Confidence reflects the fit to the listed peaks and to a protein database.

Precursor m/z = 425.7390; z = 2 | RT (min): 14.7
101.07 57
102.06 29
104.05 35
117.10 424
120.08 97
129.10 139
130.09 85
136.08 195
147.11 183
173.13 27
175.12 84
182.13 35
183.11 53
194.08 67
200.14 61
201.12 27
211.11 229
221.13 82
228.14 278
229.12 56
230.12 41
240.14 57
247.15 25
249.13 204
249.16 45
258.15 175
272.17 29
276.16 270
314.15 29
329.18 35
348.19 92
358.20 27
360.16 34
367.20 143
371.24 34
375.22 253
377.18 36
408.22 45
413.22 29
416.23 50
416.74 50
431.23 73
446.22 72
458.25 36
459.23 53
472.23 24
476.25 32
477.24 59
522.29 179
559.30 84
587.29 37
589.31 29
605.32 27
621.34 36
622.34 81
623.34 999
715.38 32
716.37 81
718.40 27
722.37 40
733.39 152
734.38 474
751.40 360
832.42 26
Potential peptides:
1. VQTFVEK (almost certain, 99%)
Modified residues: none
Intensity explained: 70%
Backbone bonds with an ion: 6 of 6
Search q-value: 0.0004
Neutral mass: 849.463 Da
Residues the ladder does not order: none
Ions assigned: y5 at 623.34 | y6-NH3 at 734.38 | y6 at 751.40 | b2 at 228.14 | y2 at 276.16 | y3 at 375.22 | b2-NH3 at 211.11 | int. TF at 249.13 | y1 at 147.11 | y4 at 522.29 | y2-H2O at 258.15 | y6-H2O at 733.39 | y6-H2O^2 at 367.20 | y1-H2O at 129.10 | immonium F at 120.08 | int. TFV at 348.19 | y1-NH3 at 130.09 | int. TF-CO at 221.13 | a2 at 200.14 | int. TFVE at 477.24 | immonium Q at 101.07 | b4-NH3 at 459.23 | precursor-H2O^2 at 416.74 | int. QT at 230.12 | int. QTF at 377.18 | b3 at 329.18 | b4 at 476.25 | immonium E at 102.06 | y3-NH3 at 358.20 | int. FV at 247.15

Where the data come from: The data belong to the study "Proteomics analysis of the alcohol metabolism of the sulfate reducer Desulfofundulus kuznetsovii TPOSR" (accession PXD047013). The sample was taken from Desulfofundulus sp. TPOSR. Experimental condition: strain: TPOSR (DSM 110707); genome: GCF_011393055.1; material: cells; treatment: lactate (20 mM) as electron donor; time: mid-exponential phase. Proteolysis: trypsin. Acquisition: HCD on Orbitrap Exploris 480.